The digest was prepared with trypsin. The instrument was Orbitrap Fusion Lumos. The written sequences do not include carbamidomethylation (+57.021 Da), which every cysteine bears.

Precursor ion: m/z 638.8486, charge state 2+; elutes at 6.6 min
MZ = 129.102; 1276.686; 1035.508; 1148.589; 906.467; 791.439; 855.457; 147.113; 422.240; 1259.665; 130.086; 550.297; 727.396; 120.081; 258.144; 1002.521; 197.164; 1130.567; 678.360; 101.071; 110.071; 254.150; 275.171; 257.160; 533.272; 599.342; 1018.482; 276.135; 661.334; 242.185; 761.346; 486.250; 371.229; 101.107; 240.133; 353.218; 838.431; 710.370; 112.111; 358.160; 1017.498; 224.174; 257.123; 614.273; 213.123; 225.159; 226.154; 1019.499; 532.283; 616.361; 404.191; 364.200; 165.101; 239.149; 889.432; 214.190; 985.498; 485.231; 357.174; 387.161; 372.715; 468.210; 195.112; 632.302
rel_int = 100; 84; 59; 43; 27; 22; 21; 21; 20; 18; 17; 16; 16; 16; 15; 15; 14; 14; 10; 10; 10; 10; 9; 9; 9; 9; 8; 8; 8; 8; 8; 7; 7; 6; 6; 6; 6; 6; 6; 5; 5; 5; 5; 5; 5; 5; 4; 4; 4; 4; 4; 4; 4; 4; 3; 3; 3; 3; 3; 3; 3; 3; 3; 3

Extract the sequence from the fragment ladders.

The 2+ precursor ion, m/z 638.8486, has neutral mass 1275.683 Da.

Reading the y ions from the C-terminus, with water plus a proton (19.018) as the start:
y1 147.113: +128.095 = K
y2 275.171: +128.058 = Q
y3 422.240: +147.069 = F
y4 550.297: +128.057 = Q
y5 678.360: +128.063 = Q
y6 791.439: +113.079 = L/I
y7 906.467: +115.028 = D
y8 1035.508: +129.041 = E
y9 1148.589: +113.081 = L/I
From the final y ion to the full peptide (MH+): 128.10 = K

Stepping through the b ions from the N-terminus, beginning from a proton (1.007):
b2 242.185: +241.178 = a gap that could be K + L/I
b3 371.229: +129.044 = E
b4 486.250: +115.021 = D
b5 599.342: +113.092 = L/I
b6 727.396: +128.054 = Q
b7 855.457: +128.061 = Q
b8 1002.521: +147.064 = F
b9 1130.567: +128.046 = Q
Last b -> MH+ - H2O (whole peptide): 128.11 = K

The matching sequence is KLEDLQQFQK, which has a calculated mass of 1275.682 Da. The masses do not tell L from I, so that choice is not read from the ladders.

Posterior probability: 0.99
Explained peaks:
101.071 imm Q
101.107 a1
120.081 imm F
129.102 y1-H2O
130.086 y1-NH3
147.113 y1
214.190 a2
224.174 b2-H2O
225.159 b2-NH3
242.185 b2
257.123 QQ internal
257.160 y2-H2O
258.144 y2-NH3
275.171 y2
276.135 QF internal
353.218 b3-H2O
357.174 DLQ internal
358.160 LED internal
364.200 b6 2+
371.229 b3
404.191 QQF internal
422.240 y3
485.231 DLQQ internal
486.250 b4
532.283 y4-H2O
533.272 y4-NH3
550.297 y4
599.342 b5
661.334 y5-NH3
678.360 y5
710.370 b6-NH3
727.396 b6
791.439 y6
838.431 b7-NH3
855.457 b7
889.432 y7-NH3
906.467 y7
985.498 b8-NH3
1002.521 b8
1017.498 y8-H2O
1018.482 y8-NH3
1035.508 y8
1130.567 b9
1148.589 y9
1276.686 p